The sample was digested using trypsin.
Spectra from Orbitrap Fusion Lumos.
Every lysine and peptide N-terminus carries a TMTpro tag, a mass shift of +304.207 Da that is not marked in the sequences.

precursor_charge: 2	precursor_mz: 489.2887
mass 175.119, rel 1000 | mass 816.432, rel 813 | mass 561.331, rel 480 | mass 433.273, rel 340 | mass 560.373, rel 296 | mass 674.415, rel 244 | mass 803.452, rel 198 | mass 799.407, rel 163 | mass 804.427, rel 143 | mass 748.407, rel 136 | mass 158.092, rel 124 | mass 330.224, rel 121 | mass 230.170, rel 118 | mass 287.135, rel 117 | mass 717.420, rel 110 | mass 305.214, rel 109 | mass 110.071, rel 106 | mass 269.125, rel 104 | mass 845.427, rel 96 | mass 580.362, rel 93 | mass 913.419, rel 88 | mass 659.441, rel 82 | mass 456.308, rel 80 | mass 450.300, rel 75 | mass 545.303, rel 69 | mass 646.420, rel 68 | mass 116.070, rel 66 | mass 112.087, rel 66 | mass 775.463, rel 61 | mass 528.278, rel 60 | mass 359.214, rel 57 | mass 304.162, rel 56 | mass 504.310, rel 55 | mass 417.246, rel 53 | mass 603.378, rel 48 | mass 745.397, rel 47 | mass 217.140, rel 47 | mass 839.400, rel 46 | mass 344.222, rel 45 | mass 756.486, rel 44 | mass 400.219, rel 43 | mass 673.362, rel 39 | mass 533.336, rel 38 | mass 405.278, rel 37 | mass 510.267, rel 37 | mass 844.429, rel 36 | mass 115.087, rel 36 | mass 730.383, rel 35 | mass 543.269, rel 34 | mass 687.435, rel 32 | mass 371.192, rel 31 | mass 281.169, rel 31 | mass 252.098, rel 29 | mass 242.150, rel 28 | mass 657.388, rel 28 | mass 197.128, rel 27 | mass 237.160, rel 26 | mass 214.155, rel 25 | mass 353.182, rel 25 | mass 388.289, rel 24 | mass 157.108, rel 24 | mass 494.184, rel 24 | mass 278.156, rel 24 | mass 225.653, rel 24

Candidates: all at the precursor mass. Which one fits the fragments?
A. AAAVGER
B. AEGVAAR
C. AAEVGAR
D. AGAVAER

Answer: D, AGAVAER.

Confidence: confident, 98%
Interpreted peaks: 175.12 is y(1); 304.16 is y(2); 545.30 is y(5); 433.27 is b(2); 504.31 is b(3); 603.38 is b(4); 674.42 is b(5); 803.45 is b(6); 157.11 is y(1)-18; 158.09 is y(1)-17; 287.14 is y(2)-17; 528.28 is y(5)-17; 405.28 is a(2); 646.42 is a(5); 775.46 is a(6); 242.15 is internal AVA; 371.19 is internal AVAE; 112.09 is Imm-R-17; 305.21 is tag ion